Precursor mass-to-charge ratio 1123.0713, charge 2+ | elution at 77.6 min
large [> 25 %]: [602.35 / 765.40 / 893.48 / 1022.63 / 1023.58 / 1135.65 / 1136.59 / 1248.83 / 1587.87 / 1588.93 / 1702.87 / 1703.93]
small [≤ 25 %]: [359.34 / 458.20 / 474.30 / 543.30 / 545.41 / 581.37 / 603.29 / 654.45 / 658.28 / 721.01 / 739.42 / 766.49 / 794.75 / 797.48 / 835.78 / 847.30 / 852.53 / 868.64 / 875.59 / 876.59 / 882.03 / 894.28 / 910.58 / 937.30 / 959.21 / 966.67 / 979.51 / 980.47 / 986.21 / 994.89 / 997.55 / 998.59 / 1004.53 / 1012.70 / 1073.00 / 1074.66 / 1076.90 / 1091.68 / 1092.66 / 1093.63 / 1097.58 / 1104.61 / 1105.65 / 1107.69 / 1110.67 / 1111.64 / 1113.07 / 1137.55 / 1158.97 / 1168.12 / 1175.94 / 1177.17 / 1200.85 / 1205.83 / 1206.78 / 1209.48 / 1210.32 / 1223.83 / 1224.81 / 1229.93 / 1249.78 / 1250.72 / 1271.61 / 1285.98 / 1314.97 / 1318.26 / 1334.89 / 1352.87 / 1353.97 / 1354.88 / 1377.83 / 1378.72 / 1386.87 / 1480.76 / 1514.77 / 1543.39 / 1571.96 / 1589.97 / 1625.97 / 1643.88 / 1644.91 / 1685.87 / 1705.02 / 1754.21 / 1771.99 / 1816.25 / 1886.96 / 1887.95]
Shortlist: {"SLGN(deam)GIDPLEIIEQYGADALR": "90%"}
Precursor error: +0.3 ppm | Backbone bonds with an ion: 14 of 20 | Neutral mass: 2244.128 Da | Residues the ladder does not order: S1-G3, G5-I6, P8-L9, A19-R21
Assignments:
y3: 359.34
y4: 474.30
y5: 545.41
y6: 602.35
y7: 765.40
y8: 893.48
y9: 1022.63
y10: 1135.65
y11: 1248.83
y12: 1377.83
y14: 1587.87
y14++: 794.75
y15: 1702.87
y17++: 937.30
y18++: 994.89
b6: 543.30
b7: 658.28
b9: 868.64
b10: 997.55
b11: 1110.67
b12: 1223.83
b13: 1352.87
b14: 1480.76
b15: 1643.88
b17: 1771.99
b18: 1886.96
y8-H2O: 875.59
y9-H2O: 1004.53
y15-NH3: 1685.87
b10-H2O: 979.51
b11-H2O: 1092.66
b12-H2O: 1205.83
b12-NH3: 1206.78
b13-H2O: 1334.89
b15-H2O: 1625.97
y6 M+1: 603.29
y7 M+1: 766.49
b10 M+1: 998.59
b11 M+1: 1111.64
y10 M+1: 1136.59
b12 M+1: 1224.81
y11 M+1: 1249.78
b13 M+1: 1353.97
y12 M+1: 1378.72
y14 M+1: 1588.93
b15 M+1: 1644.91
y15 M+1: 1703.93
b18 M+1: 1887.95

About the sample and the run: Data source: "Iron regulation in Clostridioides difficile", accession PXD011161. organism=Clostridioides difficile 050-P50-2011. Recorded for this sample: material: cells (cytoplasmic proteome); genotype: wild type; treatment: low iron; dose: 0.2 µM iron; time: exponential growth phase; medium: Clostridium difficile minimal medium (CDMM). The digestion used trypsin. Which instrument and fragmentation? LTQ Orbitrap Elite and CID. MS2 resolution: low (0.5 m/z tolerance).